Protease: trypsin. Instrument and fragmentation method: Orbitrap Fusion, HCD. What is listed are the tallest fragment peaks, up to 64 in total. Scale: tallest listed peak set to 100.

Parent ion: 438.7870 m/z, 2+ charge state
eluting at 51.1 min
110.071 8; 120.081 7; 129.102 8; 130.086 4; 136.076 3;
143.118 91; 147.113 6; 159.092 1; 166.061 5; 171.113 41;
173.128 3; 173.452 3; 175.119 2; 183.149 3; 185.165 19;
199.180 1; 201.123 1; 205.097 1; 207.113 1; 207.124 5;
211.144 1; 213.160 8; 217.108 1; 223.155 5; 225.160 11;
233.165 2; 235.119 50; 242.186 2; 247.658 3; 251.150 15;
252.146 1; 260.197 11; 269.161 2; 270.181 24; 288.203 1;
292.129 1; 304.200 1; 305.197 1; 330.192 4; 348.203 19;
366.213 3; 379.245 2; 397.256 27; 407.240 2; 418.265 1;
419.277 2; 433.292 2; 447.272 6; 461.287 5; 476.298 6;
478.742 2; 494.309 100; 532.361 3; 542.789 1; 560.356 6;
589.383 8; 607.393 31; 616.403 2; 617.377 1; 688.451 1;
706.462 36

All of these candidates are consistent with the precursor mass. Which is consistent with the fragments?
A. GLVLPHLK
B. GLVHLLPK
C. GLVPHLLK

A, sequence GLVLPHLK. Matched fragment ions of the b and y series: 11 for A, 7 for B and 8 for C.

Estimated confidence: confident
Identified fragments: 494.309 -> y4+ | 143.118 -> a2+ | 235.119 -> int. PH | 171.113 -> b2+ | 706.462 -> y6+ | 607.393 -> y5+ | 397.256 -> y3+ | 270.181 -> b3+ | 185.165 -> int. LV-CO | 348.203 -> int. LPH | 251.150 -> int. HL | 260.197 -> y2+ | 110.071 -> imm H | 129.102 -> y1-H2O+ | 213.160 -> int. LV | 589.383 -> a6+ | 447.272 -> int. VLPH | 147.113 -> y1+ | 476.298 -> y4-H2O+ | 223.155 -> int. HL-CO | 461.287 -> int. LPHL | 207.124 -> int. PH-CO | 130.086 -> y1-NH3+ | 247.658 -> y4++ | 183.149 -> int. LP-CO | 379.245 -> y3-H2O+ | 242.186 -> a3+ | 304.200 -> y5++ | 617.377 -> b6+ | 211.144 -> int. LP